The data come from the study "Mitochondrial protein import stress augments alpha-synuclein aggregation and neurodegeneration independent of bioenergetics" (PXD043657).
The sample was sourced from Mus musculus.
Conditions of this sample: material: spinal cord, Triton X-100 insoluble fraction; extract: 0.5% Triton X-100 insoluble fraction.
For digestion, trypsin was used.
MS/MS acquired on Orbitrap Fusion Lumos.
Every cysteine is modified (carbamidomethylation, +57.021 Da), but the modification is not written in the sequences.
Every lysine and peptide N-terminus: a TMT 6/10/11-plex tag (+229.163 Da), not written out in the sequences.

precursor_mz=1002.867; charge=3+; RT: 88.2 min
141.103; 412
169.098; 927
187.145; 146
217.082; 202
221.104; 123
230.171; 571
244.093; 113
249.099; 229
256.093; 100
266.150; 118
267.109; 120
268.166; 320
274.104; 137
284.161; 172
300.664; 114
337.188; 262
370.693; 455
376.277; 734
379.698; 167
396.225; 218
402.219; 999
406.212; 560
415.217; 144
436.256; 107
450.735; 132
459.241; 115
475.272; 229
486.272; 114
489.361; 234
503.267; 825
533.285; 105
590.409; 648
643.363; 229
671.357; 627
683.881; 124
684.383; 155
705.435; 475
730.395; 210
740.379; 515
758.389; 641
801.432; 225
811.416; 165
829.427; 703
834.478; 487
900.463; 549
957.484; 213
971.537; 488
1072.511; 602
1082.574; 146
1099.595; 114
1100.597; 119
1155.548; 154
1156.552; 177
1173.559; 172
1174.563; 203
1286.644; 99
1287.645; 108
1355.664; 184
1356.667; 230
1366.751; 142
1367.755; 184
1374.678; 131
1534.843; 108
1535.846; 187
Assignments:
376.277	y1
489.361	y2
590.409	y3
705.435	y4
834.478	y5
971.537	y6
486.272	y6++
1099.595	y7
1366.751	y10
683.881	y10++
1534.843	y12
402.219	b2
503.267	b3
671.357	b5
758.389	b6
829.427	b7
900.463	b8
957.484	b9
1072.511	b10
1173.559	b11
1286.644	b12
1082.574	y7-NH3
740.379	b6-H2O
811.416	b7-H2O
1155.548	b11-H2O
1355.664	b13-H2O
475.272	a3
643.363	a5
730.395	a6
801.432	a7
141.103	internal-PA-CO
169.098	internal-PA
217.082	internal-DT
244.093	internal-AGD
249.099	internal-HE-H2O
256.093	internal-GDT-H2O
266.150	internal-PAP
267.109	internal-HE
268.166	internal-VPA
274.104	internal-GDT
284.161	internal-SVP
337.188	internal-PAPA
396.225	internal-PAVQ
436.256	internal-PAPAV
533.285	internal-PAVQH
230.171	intact tag
684.383	y10++ 13C
1100.597	y7 13C
1156.552	b11-H2O 13C
1174.563	b11 13C
1287.645	b12 13C
1356.667	b13-H2O 13C
1367.755	y10 13C
1535.846	y12 13C
Plausible peptides:
1) GDTPASAAGDTLSVPAPAVQHEDTIK - 0.99
Modified residues: only the fixed ones
Calculated monoisotopic mass: 3005.5711 Da
Cleavages seen: 19 of 25
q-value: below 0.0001
Measured neutral mass: 3005.579 Da
Order not fixed by the main ion series: G1-D2, P4-A5, S13-V14, P15-A16, P17-V19